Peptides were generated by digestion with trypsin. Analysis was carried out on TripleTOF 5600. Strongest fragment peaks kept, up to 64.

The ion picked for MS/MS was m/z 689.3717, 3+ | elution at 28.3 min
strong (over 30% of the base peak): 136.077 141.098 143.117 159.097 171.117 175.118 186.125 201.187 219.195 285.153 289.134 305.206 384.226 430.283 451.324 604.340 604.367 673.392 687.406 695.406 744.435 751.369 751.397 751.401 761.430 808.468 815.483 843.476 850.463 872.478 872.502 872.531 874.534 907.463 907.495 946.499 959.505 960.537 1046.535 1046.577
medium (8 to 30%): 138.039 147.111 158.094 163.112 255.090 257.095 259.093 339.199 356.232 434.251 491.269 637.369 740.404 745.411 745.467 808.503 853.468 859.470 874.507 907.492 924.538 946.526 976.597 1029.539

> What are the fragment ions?
m/z 175.118: y1
m/z 430.283: y4
m/z 744.435: y7
m/z 815.483: y8
m/z 872.502: y9
m/z 1046.577: y11
m/z 434.251: b1
m/z 491.269: b2
m/z 604.367: b3
m/z 751.397: b4
m/z 850.463: b5
m/z 907.492: b6
m/z 158.094: y1-17
m/z 1029.539: y11-17

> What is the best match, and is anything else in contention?
(itraq8)-EGLM(ox)VGISSGANTVAALR (prob. 0.99)

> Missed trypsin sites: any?
Zero.

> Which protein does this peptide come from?
Cysteine synthase (Ahy_B04g072149, A0A444ZMJ6), residues 321 to 338; it is shared, with other genes numbering 1.